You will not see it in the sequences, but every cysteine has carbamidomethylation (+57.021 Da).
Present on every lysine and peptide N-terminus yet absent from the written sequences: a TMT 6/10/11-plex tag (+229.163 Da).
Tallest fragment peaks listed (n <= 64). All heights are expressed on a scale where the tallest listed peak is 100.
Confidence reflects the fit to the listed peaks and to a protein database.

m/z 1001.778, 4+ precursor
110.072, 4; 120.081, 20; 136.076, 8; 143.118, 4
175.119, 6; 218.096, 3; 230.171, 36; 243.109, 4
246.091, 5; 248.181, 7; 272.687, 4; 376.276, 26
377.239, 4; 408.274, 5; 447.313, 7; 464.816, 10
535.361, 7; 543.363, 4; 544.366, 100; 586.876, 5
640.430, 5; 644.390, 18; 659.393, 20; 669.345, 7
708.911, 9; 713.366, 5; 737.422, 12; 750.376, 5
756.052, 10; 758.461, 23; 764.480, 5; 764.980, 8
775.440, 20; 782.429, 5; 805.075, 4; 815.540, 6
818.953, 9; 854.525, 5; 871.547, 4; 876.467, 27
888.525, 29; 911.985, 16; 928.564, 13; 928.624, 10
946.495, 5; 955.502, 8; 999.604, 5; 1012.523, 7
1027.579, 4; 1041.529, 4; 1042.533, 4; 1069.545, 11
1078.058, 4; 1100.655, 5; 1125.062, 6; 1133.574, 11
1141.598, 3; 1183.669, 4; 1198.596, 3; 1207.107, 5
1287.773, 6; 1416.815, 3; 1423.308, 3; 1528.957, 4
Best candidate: VKELPFDEGYDASNNQFVNMFTAGIVDPAK
Confidence: confident, 99%
Close rivals: none close
Elemental formula: C173[13C]12H282N39[15N]3O54S
Theoretical neutral mass: 4003.0646 Da
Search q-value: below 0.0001
Measured neutral mass: 4003.083 Da
Assigned peaks: immonium F = 120.081; immonium Y = 136.076; NM-28 internal = 218.096; whole tag = 230.171; NQ internal = 243.109; NM internal = 246.091; y3(2+) = 272.687; y1 = 376.276; b3(2+) = 408.274; y2 = 447.313; b4(2+) = 464.816; y3 = 544.366; b6(2+) = 586.876; b7(2+) = 644.390; y4 = 659.393; b8(2+) = 708.911; b9(2+) = 737.422; y5 = 758.461; b3 = 815.540; b10(2+) = 818.953; y6-17 = 854.525; y6 = 871.547; b11(2+) = 876.467; b12(2+) = 911.985; y7 = 928.564; b4 = 928.624; b13-18(2+) = 946.495; b13(2+) = 955.502; y8 = 999.604; b14(2+) = 1012.523; b15(2+) = 1069.545; y9 = 1100.655; b16-17(2+) = 1125.062; b16(2+) = 1133.574; b17-17(2+) = 1198.596; b17(2+) = 1207.107; b7 = 1287.773; b8 = 1416.815

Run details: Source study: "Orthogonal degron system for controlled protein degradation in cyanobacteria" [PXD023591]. The sample derives from Synechococcus elongatus PCC 7942 = FACHB-805. Sample conditions: strain: PCC 7942; method: TMT labelling, nanoLC-MS/MS Q Exactive HF-X, HCD DDA; mixed conditions: uninduced, 2 h induced, 4 h induced degron system (3 replicates each). The digesting enzyme was trypsin.